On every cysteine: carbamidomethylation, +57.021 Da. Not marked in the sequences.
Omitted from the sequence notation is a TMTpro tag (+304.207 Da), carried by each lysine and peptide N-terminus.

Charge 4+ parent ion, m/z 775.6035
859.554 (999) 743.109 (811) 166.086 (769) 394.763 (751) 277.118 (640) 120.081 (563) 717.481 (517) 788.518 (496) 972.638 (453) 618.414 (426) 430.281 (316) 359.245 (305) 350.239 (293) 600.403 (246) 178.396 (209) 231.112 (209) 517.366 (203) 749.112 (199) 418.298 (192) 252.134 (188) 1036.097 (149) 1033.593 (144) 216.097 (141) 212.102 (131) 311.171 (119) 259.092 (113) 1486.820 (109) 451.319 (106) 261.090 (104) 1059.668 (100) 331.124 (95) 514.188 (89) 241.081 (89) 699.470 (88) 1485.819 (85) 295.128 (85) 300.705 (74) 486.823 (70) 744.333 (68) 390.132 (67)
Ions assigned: b6 859.554 | y1 166.086 | y2-H2O 277.118 | F immonium 120.081 | b4 717.481 | b5 788.518 | b7 972.638 | b3 618.414 | b3-H2O 600.403 | b2 517.366 | b1 418.298 | internal SQ 216.097 | internal NP 212.102 | internal PNV 311.171 | internal EE 259.092 | b12-H2O M+1 1486.820 | internal ME 261.090 | b8 1059.668 | internal SQD 331.124 | internal EE-H2O 241.081 | b4-H2O 699.470 | b12-H2O 1485.819 | y2 295.128 | internal MEE 390.132
Sequence: IVTVAAISQDSNPAT[Phospho]PNVS[Phospho]TNMEEF (prob. 0.25) or IVTVAAISQDS[Phospho]NPAT[Phospho]PNVSTNMEEF (prob. 0.20) or IVTVAAISQDS[Phospho]NPATPNVS[Phospho]TNMEEF (prob. 0.15) or IVTVAAISQDSNPAT[Phospho]PNVST[Phospho]NMEEF (prob. 0.10) or anything else (prob. 0.30)
Positional isomers that this scan does not fully resolve.

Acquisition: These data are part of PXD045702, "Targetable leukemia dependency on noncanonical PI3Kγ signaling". Source organism: Homo sapiens. The study examines the dependency of acute leukemia cells on noncanonical PI3Kγ signaling, including PAK1 as a substrate, and the effects of the PI3Kγ inhibitor eganelisib. These runs are two injections of one TMTpro-18plex multiplexed phosphopeptide-enriched sample, so the conditions are mixed within each run. Conditions of this sample: extract: phosphopeptide enrichment (Fe-NTA). The sample was digested using trypsin. The measurements used Orbitrap Fusion Lumos as the mass spectrometer and HCD for fragmentation.